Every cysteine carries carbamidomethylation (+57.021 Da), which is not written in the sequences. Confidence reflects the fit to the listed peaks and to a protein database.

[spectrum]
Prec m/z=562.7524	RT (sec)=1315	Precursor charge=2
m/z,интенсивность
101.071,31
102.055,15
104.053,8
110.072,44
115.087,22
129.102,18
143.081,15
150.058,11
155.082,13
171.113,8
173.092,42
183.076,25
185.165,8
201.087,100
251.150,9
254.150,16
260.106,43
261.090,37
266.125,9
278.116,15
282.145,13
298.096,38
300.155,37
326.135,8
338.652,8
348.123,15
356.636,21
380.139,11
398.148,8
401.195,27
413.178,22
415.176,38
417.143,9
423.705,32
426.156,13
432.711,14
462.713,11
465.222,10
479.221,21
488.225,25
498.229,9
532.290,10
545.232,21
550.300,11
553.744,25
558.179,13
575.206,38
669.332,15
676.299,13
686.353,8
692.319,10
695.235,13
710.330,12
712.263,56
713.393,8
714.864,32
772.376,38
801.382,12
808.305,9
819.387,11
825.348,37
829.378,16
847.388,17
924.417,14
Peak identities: 150.058 is y1, 278.116 is y2, 415.176 is y3, 575.206 is y4, 712.263 is y5, 356.636 is y5^2, 825.348 is y6, 413.178 is y6^2, 924.417 is y7, 462.713 is y7^2, 498.229 is y8^2, 201.087 is b2, 300.155 is b3, 550.300 is b5, 710.330 is b6, 847.388 is b7, 488.225 is b8^2, 260.106 is y2-18, 261.090 is y2-17, 398.148 is y3-17, 558.179 is y4-17, 695.235 is y5-17, 348.123 is y5-17^2, 183.076 is b2-18, 282.145 is b3-18, 532.290 is b5-18, 692.319 is b6-18, 829.378 is b7-18, 479.221 is b8-18^2, 102.055 is a1, 173.092 is a2, 819.387 is a7, 553.744 is precursor-18^2, 171.113 is int AV, 251.150 is int LH, 266.125 is int HQ, 298.096 is int HC, 426.156 is int CHQ, 101.071 is Imm-Q, 104.053 is Imm-M, 110.072 is Imm-H
Peptide matches:
1. EAVLHCHQM (confident)
Modifications: only the fixed ones | Molecular formula: C46H73N15O14S2 | Calculated mass: 1123.4903 Da | Error: -0.0 ppm | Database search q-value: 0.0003 | Precursor neutral mass: 1123.490 Da

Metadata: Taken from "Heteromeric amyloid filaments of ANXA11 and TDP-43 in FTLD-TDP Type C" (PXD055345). Biological source: Homo sapiens. Experimental condition: material: prefrontal cortex, sarkosyl-insoluble filament extract; clinical group: FTLD-TDP type C; extract: sarkosyl-insoluble, chymotrypsin digest; fraction: 1. Proteins were proteolysed with chymotrypsin. Mass spectrometer: Q Exactive Plus. Fragmentation method: HCD.